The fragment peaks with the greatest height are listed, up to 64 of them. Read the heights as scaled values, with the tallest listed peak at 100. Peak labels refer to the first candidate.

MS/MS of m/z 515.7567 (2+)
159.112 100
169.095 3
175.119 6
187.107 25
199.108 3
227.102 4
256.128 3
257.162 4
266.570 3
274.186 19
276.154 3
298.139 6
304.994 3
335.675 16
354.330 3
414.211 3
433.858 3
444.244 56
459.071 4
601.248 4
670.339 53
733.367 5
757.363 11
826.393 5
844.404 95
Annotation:
mz,ion
159.112,a2
169.095,b2-H2O
187.107,b2
199.108,PE-CO internal
227.102,PE internal
256.128,b3-H2O
276.154,y2
298.139,EPA internal
335.675,y6++
444.244,y4
670.339,y6
826.393,y8-H2O
844.404,y8
Potential peptides:
1. SVSSPEPAEK, secure, 99%
PTMs: none; Chemical formula: C43H71N11O18; Precursor error: +1.0 ppm; Explained intensity: 84%; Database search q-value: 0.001; Source protein: Serine/arginine repetitive matrix protein 2 (SRRM2, Q9UQ35); Taxon: Homo sapiens; Precursor neutral mass: 1029.499 Da

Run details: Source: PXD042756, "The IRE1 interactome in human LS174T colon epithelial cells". Sampled organism(s): Homo sapiens. Doxycycline-induced IRE1-FLAG pulldown with anti-FLAG on streptavidin beads, on-bead trypsin digestion, Q Exactive Orbitrap LC-MS, label-free quantification. Recorded for this sample: strain: LS174T; material: colon epithelial cell line. The protein sample was treated with trypsin for digestion. Measurements were performed with Q Exactive as the instrument. These are deconvoluted peaks, so an ion of higher charge, the precursor included, can appear at its 1+ m/z.